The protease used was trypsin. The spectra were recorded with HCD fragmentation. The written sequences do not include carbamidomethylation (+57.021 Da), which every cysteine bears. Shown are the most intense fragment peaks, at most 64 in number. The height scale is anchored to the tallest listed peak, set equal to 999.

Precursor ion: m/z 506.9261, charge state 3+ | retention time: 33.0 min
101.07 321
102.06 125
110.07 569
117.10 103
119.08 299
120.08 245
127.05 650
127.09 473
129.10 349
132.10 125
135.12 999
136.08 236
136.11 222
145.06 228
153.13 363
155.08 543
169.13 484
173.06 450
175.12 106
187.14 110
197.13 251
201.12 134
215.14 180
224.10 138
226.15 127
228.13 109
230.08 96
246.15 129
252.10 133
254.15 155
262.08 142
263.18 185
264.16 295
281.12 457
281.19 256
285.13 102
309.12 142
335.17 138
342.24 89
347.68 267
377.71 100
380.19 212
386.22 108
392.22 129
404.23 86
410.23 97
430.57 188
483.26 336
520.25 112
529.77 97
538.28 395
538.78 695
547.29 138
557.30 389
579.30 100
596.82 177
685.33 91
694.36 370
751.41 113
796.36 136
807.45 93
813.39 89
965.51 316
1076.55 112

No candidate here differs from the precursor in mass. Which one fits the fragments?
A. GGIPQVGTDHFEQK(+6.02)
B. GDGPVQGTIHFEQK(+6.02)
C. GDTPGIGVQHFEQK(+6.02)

B, that is, GDGPVQGTIHFEQK(+6.02).

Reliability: confident
Peak annotations:
mz,ion
101.07,imm. Q
102.06,imm. E
110.07,imm. H
120.08,imm. F
127.09,int GP-CO
135.12,y1-H2O
136.11,y1-NH3
145.06,a2
153.13,y1
155.08,int GP
169.13,int PV-CO
173.06,b2
187.14,int TI-CO
197.13,int PV
215.14,int TI
228.13,int VQ
230.08,b3
254.15,int GPV
263.18,y2-H2O
264.16,y2-NH3
281.19,y2
285.13,int HF
309.12,b4-H2O
347.68,y5++
392.22,y3-H2O
404.23,y6++
410.23,y3
430.57,y11+++
483.26,y8++
538.28,y9-H2O++
538.78,y9-NH3++
547.29,y9++
557.30,y4
596.82,y10++
694.36,y5
807.45,y6
965.51,y8
1076.55,y9-NH3